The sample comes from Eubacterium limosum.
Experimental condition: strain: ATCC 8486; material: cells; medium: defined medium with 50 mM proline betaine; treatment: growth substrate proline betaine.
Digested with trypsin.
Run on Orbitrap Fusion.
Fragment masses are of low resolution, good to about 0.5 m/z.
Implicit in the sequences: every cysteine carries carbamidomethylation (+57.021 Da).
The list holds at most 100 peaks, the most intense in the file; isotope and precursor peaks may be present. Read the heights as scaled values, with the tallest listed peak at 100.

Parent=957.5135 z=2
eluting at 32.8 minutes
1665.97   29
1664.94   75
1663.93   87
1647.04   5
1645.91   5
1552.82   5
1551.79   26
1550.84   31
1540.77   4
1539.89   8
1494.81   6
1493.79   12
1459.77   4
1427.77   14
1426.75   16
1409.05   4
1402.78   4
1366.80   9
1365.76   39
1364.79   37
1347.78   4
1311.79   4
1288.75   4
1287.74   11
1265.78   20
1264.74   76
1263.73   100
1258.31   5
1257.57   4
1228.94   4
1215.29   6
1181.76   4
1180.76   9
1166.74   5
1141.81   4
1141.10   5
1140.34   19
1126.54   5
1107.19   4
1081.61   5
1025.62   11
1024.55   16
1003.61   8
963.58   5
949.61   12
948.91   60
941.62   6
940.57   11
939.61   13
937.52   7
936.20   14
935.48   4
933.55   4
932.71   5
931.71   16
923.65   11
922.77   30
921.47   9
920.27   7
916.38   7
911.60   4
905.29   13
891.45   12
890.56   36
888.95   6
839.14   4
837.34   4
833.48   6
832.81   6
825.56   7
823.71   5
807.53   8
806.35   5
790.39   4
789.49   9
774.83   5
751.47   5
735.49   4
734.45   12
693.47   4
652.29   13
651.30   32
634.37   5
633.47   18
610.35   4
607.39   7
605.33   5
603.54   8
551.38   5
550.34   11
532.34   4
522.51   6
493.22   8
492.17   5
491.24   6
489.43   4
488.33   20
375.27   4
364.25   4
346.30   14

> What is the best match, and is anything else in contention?
HILGETPYLGVMDITVR, 99%

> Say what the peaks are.
346.30	b3-H2O
364.25	b3
375.27	y3
488.33	y4
489.43	y4 isotope
532.34	b5-H2O
550.34	b5
551.38	b5 isotope
603.54	y5
633.47	b6-H2O
651.30	b6
652.29	b6 isotope
734.45	y6
735.49	y6 isotope
833.48	y7
890.56	y8
891.45	y8 isotope
911.60	b8
948.91	p-H2O++
1003.61	y9
1024.55	b9
1025.62	b9 isotope
1081.61	b10
1166.74	y10
1180.76	b11
1181.76	b11 isotope
1263.73	y11
1264.74	y11 isotope
1311.79	b12
1347.78	y12-NH3
1364.79	y12
1365.76	y12 isotope
1426.75	b13
1427.77	b13 isotope
1493.79	y13
1494.81	y13 isotope
1539.89	b14
1540.77	b14 isotope
1550.84	y14
1551.79	y14 isotope
1645.91	y15-H2O
1647.04	y15-H2O isotope
1663.93	y15
1664.94	y15 isotope

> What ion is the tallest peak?
m/z 1263.73 corresponds to y11, i.e. the last 11 residues (PYLGVMDITVR), charge 1+.

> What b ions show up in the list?
b3, b5, b6, b8, b9, b10, b11, b12, b13 and b14.

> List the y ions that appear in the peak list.
y3, y4, y5, y6, y7, y8, y9, y10, y11, y12, y13, y14 and y15.

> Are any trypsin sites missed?
None were missed.